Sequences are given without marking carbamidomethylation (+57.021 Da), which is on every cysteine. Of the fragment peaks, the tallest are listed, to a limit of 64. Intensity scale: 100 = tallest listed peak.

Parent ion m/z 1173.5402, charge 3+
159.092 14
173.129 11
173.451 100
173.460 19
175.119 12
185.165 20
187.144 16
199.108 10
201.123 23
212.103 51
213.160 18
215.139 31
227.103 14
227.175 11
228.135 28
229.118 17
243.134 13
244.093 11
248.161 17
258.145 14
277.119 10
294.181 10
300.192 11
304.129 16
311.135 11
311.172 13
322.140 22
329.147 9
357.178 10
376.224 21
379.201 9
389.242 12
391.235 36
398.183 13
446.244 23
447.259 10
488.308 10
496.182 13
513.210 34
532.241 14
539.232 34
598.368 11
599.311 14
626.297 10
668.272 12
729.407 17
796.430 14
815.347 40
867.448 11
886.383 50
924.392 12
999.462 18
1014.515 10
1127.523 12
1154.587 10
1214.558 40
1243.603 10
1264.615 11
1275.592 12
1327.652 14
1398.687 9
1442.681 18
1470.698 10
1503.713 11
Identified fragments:
886.383 y7
815.347 y6
1214.558 y10
539.232 y4
513.210 internal-DPNW
376.224 b3
185.165 a2
999.462 y8
213.160 b2
1442.681 y12
248.161 y2
159.092 W immonium
1327.652 y11
398.183 internal-PNW
924.392 b8
668.272 y5
1127.523 y9
1264.615 b11
626.297 internal-PNWDI
447.259 b4
357.178 internal-LNE
379.201 y3
Sequences that fit:
- IVYAMCEGLNLNEGDPNWDISQLAFECMTK | very likely
Elemental formula: C152H232N38O50S4 | Share of listed intensity explained: 38% | Backbone bonds with an ion: 16 of 29 | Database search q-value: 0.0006

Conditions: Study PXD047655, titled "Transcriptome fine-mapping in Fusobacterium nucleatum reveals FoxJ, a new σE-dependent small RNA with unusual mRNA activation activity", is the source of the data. Sample source (organism): Fusobacterium nucleatum subsp. nucleatum ATCC 23726. Conditions of this sample: strain: ATCC 23726; material: cells; genome: NZ_CP028109.1. Enzyme used for proteolysis: trypsin. Instrument and fragmentation method: Orbitrap Fusion, HCD.